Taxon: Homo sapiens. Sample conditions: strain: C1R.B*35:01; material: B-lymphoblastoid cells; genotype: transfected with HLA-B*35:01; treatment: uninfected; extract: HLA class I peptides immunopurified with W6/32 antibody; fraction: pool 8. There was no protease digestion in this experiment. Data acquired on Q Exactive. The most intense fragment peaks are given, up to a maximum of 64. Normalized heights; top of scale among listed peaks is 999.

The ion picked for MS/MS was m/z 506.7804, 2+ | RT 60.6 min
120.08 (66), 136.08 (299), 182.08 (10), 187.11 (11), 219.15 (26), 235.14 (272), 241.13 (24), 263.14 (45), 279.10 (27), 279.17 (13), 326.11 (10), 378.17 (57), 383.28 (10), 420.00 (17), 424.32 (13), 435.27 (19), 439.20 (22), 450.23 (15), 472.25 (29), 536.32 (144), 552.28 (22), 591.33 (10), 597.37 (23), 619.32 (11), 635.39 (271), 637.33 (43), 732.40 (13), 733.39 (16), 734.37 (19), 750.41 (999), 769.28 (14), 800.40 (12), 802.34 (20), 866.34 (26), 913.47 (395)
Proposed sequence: VYDVTRFL (0.99)
Modifications: none
Chemical formula: C48H73N11O13
Theoretical neutral mass: 1011.5389 Da
Mass error: +7.2 ppm
Bond coverage: 6 of 7
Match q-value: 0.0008
Protein: Cytochrome b5 type B (CYB5B, O43169)
Residues: 49-56
Taxon: Homo sapiens
Neutral mass: 1011.546 Da
Peak identities: 750.41 (y6) | 913.47 (y7) | 136.08 (imm(Y)) | 235.14 (a2) | 635.39 (y5) | 536.32 (y4) | 378.17 (b3) | 263.14 (b2) | 472.25 (internal DVTR) | 279.10 (internal YD) | 435.27 (y3) | 733.39 (y6-NH3) | 279.17 (y2) | 732.40 (y6-H2O)